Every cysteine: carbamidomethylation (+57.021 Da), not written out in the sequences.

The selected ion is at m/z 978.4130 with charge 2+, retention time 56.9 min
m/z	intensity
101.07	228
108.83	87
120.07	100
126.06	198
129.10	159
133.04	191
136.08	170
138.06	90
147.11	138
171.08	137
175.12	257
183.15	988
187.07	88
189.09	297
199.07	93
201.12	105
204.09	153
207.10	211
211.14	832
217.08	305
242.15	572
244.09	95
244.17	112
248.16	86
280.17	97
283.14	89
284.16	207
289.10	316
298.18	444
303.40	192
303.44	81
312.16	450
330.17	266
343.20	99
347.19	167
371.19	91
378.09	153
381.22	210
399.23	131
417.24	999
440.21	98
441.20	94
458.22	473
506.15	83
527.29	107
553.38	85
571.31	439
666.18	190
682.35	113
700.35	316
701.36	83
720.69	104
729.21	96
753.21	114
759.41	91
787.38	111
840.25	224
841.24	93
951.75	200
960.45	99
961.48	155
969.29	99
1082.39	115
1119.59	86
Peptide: DTLQLESSCGCCQPLST [confident]
Calculated mass: 1954.8071 Da | Error: +2.2 ppm | Share of listed intensity explained: 46% | Specificity: one end was not made by the enzyme
Peaks accounted for: y_4 at 417.24, b_4 at 458.22, b_3-H2O at 312.16, internal-PLS at 298.18, b_5 at 571.31, b_6 at 700.35, b_2 at 217.08, a_2 at 189.09, b_3 at 330.17, Imm-Q at 101.07, y_2 at 207.10, Imm-C(cam) at 133.04, internal-CGC at 378.09, y_4-H2O at 399.23, y_9 at 1082.39, b_6-H2O at 682.35, b_7 at 787.38, y_5-H2O at 527.29, y_1 at 120.07, internal-TLQ at 343.20, b_4-H2O at 440.21, internal-PLS-H2O at 280.17, b_4-NH3 at 441.20, b_2-H2O at 199.07, internal-QLE at 371.19, internal-GCCQ at 506.15

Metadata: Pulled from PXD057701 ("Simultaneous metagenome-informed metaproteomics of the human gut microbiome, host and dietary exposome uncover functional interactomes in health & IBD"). Organisms in this study: Homo sapiens and Mus musculus. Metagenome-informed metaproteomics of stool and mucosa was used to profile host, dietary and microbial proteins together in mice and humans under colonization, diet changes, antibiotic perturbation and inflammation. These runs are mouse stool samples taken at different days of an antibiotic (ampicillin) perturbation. Digest: trypsin. Fragmentation by HCD.